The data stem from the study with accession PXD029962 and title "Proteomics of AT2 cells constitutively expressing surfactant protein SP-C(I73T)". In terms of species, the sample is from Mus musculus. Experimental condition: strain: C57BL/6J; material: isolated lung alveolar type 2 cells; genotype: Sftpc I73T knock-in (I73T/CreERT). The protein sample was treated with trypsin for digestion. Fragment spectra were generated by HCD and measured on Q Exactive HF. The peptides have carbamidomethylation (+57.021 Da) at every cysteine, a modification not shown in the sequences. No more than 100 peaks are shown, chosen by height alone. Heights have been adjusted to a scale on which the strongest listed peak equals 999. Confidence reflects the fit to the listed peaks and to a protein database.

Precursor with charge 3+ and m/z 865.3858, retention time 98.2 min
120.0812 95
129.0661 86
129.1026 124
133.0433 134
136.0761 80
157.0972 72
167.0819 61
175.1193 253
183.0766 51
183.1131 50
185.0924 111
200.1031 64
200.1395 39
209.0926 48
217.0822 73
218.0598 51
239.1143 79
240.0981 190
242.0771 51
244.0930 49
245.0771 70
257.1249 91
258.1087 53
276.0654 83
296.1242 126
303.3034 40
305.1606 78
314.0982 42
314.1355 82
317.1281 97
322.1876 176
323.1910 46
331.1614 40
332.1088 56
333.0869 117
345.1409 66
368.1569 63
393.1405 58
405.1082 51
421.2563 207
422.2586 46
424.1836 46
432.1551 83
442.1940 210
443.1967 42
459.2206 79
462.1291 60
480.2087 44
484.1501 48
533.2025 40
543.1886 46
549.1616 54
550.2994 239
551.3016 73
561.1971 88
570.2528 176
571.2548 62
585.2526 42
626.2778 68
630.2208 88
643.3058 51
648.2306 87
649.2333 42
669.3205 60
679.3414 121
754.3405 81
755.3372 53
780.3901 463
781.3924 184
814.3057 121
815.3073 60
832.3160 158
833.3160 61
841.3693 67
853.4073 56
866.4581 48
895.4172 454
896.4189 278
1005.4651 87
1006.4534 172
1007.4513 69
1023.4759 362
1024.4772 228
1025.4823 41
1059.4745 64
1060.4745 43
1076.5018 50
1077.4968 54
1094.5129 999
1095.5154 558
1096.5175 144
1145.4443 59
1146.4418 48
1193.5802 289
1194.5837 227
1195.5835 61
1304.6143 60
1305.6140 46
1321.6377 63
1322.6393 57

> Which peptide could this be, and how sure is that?
1. VGCDESPSPSEQQVAQDTEEVFR | 99%

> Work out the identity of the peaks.
120.0812 (immonium F), 129.1026 (a2), 133.0433 (immonium C(cam)), 157.0972 (b2), 167.0819 (internal SP-H2O), 175.1193 (y1), 185.0924 (internal SP), 200.1031 (internal AQ), 217.0822 (internal ES), 218.0598 (internal GC), 240.0981 (internal EQ-H2O), 244.0930 (internal QD), 245.0771 (internal DE), 257.1249 (internal QQ), 258.1087 (internal EQ), 276.0654 (internal CD), 296.1242 (internal ESP-H2O), 305.1606 (y2-NH3), 314.0982 (internal DES-H2O), 314.1355 (internal ESP), 317.1281 (b3), 322.1876 (y2), 323.1910 (y2 iso1), 332.1088 (internal DES), 333.0869 (internal GCD), 345.1409 (internal SEQ), 405.1082 (internal CDE), 421.2563 (y3), 422.2586 (y3 iso1), 432.1551 (b4), 442.1940 (internal PSEQ), 443.1967 (internal PSEQ iso1), 462.1291 (internal GCDE), 533.2025 (a5), 543.1886 (b5-H2O), 550.2994 (y4), 551.3016 (y4 iso1), 561.1971 (b5), 570.2528 (internal PSEQQ), 571.2548 (internal PSEQQ iso1), 626.2778 (internal PSPSEQ), 630.2208 (b6-H2O), 648.2306 (b6), 649.2333 (b6 iso1), 669.3205 (internal PSEQQV), 679.3414 (y5), 780.3901 (y6), 781.3924 (y6 iso1), 814.3057 (b8-H2O), 815.3073 (b8-H2O iso1), 832.3160 (b8), 833.3160 (b8 iso1), 895.4172 (y7), 896.4189 (y7 iso1), 1005.4651 (y8-H2O), 1006.4534 (y8-NH3), 1007.4513 (y8-NH3 iso1), 1023.4759 (y8), 1024.4772 (y8 iso1), 1025.4823 (y8 iso2), 1076.5018 (y9-H2O), 1077.4968 (y9-H2O iso1), 1094.5129 (y9), 1095.5154 (y9 iso1), 1096.5175 (y9 iso2), 1145.4443 (b11), 1146.4418 (b11 iso1), 1193.5802 (y10), 1194.5837 (y10 iso1), 1195.5835 (y10 iso2), 1304.6143 (y11-NH3), 1305.6140 (y11-NH3 iso1), 1321.6377 (y11), 1322.6393 (y11 iso1)

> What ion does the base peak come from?
The peak at m/z 1094.5129 is y9: the last 9 residues (AQDTEEVFR), charge 1+.

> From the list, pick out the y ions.
y1, y2, y3, y4, y5, y6, y7, y8, y9, y10 and y11.

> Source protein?
Bcl-2 homologous antagonist/killer (Bak1, O08734), residues 12 to 34.

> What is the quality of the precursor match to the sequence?
The m/z should be 865.3819 in theory, so the error is +4.5 ppm.